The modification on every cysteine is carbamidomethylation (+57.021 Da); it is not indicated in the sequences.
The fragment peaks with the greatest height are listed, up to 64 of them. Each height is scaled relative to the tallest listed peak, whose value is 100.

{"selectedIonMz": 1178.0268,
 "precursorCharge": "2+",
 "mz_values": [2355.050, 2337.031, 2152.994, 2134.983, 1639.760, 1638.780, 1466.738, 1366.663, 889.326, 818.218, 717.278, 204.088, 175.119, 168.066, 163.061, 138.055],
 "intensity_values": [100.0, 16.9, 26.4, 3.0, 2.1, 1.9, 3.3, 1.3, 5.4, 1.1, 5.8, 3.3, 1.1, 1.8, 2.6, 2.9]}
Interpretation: SDNREDGDKEELENFPFSAR
Conf.: possible, 60%
Next best: none found
Measured neutral mass: 2354.039 Da
Labelled peaks: y1 175.12, y12 1466.74, y14 1638.78, y18 2152.99, b6 717.28, b8 889.33, y18-H2O 2134.98, precursor 2355.05

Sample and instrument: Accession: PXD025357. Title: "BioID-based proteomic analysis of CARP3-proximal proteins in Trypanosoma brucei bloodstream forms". Species of origin: Trypanosoma brucei. Digestion: trypsin. The instrument used was Q Exactive. Multiply charged fragments may be listed at their singly charged m/z, since the data were charge-deconvoluted.